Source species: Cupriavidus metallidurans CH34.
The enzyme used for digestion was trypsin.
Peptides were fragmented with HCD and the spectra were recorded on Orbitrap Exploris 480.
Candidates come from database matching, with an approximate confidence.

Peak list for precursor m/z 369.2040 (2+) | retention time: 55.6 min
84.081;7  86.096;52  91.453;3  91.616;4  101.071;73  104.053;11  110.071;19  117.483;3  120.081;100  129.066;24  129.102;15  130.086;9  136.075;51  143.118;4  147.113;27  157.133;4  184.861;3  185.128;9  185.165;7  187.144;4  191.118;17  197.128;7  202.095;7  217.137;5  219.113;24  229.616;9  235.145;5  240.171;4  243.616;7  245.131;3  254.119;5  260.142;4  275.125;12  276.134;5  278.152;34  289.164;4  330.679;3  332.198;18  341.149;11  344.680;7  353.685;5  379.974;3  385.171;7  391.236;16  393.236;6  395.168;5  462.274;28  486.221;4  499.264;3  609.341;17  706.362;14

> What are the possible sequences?
1) GAFALMK	firm, 99%

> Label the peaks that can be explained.
immonium K-NH3: 84.081
immonium L/I: 86.096
a2: 101.071
immonium M: 104.053
immonium F: 120.081
b2: 129.066
y1-H2O: 129.102
y1-NH3: 130.086
y1: 147.113
internal AL-CO: 157.133
internal AL: 185.128
internal AF-CO: 191.118
internal LM-CO: 217.137
internal AF: 219.113
internal LM: 245.131
y2-H2O: 260.142
b3: 276.134
y2: 278.152
internal FAL: 332.198
y3: 391.236
y4: 462.274
y5: 609.341

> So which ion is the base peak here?
m/z 120.081 corresponds to immonium F, i.e. the immonium ion of phenylalanine.